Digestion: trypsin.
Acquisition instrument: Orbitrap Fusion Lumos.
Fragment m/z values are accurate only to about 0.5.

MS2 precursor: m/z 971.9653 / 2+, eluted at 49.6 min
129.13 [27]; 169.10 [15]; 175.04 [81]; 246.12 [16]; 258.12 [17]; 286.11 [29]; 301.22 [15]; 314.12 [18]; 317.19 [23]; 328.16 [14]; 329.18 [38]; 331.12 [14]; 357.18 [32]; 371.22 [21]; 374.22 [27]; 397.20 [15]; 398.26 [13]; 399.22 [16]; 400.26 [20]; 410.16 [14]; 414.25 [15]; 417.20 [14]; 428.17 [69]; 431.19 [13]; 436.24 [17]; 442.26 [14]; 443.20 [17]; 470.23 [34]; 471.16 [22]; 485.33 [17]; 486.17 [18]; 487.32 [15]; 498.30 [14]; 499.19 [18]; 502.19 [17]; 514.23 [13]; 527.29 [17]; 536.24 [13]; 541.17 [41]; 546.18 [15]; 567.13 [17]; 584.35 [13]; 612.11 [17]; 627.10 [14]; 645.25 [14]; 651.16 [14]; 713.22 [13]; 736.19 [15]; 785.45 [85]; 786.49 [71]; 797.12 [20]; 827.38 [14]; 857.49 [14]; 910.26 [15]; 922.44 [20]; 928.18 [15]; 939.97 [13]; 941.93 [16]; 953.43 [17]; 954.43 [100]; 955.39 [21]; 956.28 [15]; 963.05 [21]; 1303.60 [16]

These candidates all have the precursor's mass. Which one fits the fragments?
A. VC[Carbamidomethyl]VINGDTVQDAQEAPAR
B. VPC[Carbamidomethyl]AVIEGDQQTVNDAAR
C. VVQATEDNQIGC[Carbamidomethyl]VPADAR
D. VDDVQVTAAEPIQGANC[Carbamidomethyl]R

VPC[Carbamidomethyl]AVIEGDQQTVNDAAR, choice B.

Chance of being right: 99%
Fragment matches: 175.04: y1; 246.12: y2; 317.19: y3; 546.18: y5; 645.25: y6; 1303.60: y12; 922.44: y17++; 357.18: b3; 428.17: b4; 527.29: b5; 414.25: y4-H2O; 857.49: y8-NH3; 410.16: b4-H2O; 169.10: a2; 329.18: a3; 400.26: a4; 499.19: a5; 963.05: precursor-H2O++